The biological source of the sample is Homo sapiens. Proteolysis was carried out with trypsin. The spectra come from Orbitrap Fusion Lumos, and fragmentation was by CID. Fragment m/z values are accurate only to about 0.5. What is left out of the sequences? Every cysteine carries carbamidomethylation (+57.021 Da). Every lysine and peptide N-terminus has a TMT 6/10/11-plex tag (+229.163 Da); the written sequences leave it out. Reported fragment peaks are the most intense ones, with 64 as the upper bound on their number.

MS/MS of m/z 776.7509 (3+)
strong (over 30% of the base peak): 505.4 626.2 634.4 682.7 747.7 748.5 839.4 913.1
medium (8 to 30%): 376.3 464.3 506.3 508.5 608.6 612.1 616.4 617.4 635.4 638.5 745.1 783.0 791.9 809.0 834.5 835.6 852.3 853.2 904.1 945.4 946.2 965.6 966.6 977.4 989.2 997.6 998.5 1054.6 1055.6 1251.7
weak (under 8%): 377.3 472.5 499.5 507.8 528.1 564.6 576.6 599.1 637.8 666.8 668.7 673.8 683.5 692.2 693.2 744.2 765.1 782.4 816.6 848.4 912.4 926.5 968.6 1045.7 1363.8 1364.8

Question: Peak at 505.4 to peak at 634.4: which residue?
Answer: The spacing comes out at 129.0. That corresponds to glutamate (E), residue mass 129.0.

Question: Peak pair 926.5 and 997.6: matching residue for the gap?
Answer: The spacing comes out at 71.1. That corresponds to alanine (A), residue mass 71.0.

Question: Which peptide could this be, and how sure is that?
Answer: M[+15.9949]SPPPGNAGPVIMSIEEK, 99%

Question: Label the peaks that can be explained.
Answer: 376.3 (y1) | 505.4 (y2) | 634.4 (y3) | 834.5 (y5) | 965.6 (y6) | 637.8 (y9^2) | 377.3 (b1) | 464.3 (b2) | 926.5 (b7) | 997.6 (b8) | 1054.6 (b9) | 576.6 (b10^2) | 626.2 (b11^2) | 1363.8 (b12) | 682.7 (b12^2) | 791.9 (b14^2) | 912.4 (b16^2) | 977.4 (b17^2) | 616.4 (y3-H2O) | 816.6 (y5-H2O) | 747.7 (y4 or b13^2) | 506.3 (y2 isotope) | 635.4 (y3 isotope) | 835.6 (y5 isotope) | 966.6 (y6 isotope) | 998.5 (b8 isotope) | 1055.6 (b9 isotope)